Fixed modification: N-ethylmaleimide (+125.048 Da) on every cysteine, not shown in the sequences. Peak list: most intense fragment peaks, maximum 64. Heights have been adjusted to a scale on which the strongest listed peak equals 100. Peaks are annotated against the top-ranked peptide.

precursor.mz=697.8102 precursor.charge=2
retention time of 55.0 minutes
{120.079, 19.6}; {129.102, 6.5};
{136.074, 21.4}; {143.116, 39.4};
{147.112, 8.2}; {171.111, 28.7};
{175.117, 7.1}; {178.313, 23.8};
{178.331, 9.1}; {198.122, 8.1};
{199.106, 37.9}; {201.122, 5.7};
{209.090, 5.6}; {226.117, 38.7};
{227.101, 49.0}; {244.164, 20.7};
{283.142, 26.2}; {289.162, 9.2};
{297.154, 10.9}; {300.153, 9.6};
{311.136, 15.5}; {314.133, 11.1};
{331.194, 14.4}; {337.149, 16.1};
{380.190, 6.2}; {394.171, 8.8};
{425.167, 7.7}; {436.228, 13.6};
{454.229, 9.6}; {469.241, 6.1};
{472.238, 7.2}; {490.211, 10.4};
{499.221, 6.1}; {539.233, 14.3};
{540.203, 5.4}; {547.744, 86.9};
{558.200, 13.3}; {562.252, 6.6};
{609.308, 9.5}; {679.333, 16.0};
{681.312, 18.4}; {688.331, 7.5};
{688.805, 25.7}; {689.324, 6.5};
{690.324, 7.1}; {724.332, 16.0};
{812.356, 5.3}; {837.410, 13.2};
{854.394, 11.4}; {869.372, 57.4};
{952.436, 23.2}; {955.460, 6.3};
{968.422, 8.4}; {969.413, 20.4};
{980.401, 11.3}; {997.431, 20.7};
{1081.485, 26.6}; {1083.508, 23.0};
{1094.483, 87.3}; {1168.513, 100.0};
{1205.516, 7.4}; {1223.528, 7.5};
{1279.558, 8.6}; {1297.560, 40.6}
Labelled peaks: 147.112 [y1], 244.164 [y2], 331.194 [y3], 609.308 [y5], 724.332 [y6], 837.410 [y7], 952.436 [y8], 1081.485 [y9], 1168.513 [y10], 1297.560 [y11], 227.101 [b2], 314.133 [b3], 558.200 [b5], 129.102 [y1-H2O], 209.090 [b2-H2O], 425.167 [b4-H2O], 199.106 [a2], 688.805 [precursor-H2O++], 120.079 [immonium F]
Putative IDs:
1) PESEDIDMFSPK [0.99]
PTMs: none | Mass error: -0.9 ppm | Share of listed intensity explained: 36% | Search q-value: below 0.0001 | Neutral mass: 1393.606 Da | Order taken from the database: M8-F9

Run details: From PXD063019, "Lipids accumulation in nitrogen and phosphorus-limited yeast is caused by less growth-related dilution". Species in the dataset: Yarrowia lipolytica and Rhodotorula toruloides. Conditions of this sample: strain: IFO0880; material: cells; method: label-free data-dependent acquisition, Orbitrap Fusion Lumos. Protein cleavage by trypsin. Fragment ions were generated by HCD.